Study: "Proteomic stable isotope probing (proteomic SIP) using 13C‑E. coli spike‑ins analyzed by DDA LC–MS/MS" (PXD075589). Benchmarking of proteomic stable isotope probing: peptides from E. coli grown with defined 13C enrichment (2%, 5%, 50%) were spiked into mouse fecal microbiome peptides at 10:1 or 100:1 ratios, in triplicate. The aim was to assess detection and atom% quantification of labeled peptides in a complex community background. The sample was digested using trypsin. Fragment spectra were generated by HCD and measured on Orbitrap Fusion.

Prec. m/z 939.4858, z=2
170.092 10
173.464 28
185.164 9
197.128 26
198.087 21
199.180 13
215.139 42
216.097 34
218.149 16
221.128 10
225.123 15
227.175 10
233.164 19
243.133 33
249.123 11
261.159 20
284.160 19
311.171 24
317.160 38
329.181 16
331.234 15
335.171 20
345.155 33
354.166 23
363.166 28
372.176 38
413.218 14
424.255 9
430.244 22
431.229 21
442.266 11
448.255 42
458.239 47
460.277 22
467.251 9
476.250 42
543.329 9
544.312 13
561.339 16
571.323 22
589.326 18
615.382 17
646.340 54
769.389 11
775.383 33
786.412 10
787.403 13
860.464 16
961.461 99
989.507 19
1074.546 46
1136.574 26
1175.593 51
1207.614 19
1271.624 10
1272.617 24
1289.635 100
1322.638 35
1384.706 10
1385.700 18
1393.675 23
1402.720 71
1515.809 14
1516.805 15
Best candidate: GGTFLLNTIWEGEELAK - confident, 99%
Modified residues: none
Elemental formula: C86H132N20O27
Calculated monoisotopic mass: 1876.9571 Da
Backbone bonds with an ion: 11 of 16
Observed mass: 1876.957 Da
Stretches of unproven order: G1-T3, L6-N7, G12-E13, A16-K17
Annotation:
197.128  int. TI-H2O
198.087  b3-H2O
199.180  int. LL-CO
215.139  int. TI
216.097  b3
218.149  y2
221.128  int. TF-CO
225.123  int. EL-H2O
227.175  int. LL
233.164  int. FL-CO
243.133  int. EL
249.123  int. TF
261.159  int. FL
311.171  int. LNT-H2O
329.181  int. LNT
331.234  y3
335.171  a4
345.155  b4-H2O
354.166  int. EEL-H2O
363.166  b4
372.176  int. EEL
442.266  y4-H2O
448.255  a5
458.239  b5-H2O
460.277  y4
476.250  b5
571.323  b6-H2O
646.340  y6
775.383  y7
786.412  b8-H2O
787.403  b8-NH3
961.461  y8
1074.546  y9
1175.593  y10
1272.617  b12-NH3
1384.706  y12-H2O
1385.700  y12-NH3
1402.720  y12
1515.809  y13
1516.805  y13 isotope